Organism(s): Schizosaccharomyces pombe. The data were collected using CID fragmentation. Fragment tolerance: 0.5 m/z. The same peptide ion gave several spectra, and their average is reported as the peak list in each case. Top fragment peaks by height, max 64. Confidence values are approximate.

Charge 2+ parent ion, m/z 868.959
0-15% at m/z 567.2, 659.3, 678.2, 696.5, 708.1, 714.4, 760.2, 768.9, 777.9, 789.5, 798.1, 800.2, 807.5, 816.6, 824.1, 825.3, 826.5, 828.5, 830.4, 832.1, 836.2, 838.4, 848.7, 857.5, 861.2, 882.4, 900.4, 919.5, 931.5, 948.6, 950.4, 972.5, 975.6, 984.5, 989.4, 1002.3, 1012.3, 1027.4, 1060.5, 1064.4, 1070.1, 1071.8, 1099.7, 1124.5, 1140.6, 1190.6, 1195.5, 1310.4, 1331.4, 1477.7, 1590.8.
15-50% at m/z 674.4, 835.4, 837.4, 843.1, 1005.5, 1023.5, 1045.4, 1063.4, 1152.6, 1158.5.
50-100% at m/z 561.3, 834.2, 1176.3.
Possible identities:
  TVLLDATWYLPTDTK (confident)
Elemental formula: C81H125N17O25; Matched intensity: 44%; Bond coverage: 8 of 14; Source protein: Probable 3-mercaptopyruvate sulfurtransferase (tum1, Q9USJ1); Protein positions: 28-42; Species: Schizosaccharomyces pombe; Residues whose order the peaks leave open: T1-V2, L3-D5, P11-T14
What each peak is: y5 (561.3), y6 (674.4), y7 (837.4), y8 (1023.5), y9 (1124.5), y10 (1195.5), y13(2+) (768.9), b7 (714.4), b8 (900.4), b9 (1063.4), b14 (1590.8), y8-H2O (1005.5), b8-H2O (882.4), b9-H2O (1045.4), b10-H2O (1158.5), y7 M+1 (838.4), b9 M+1 (1064.4)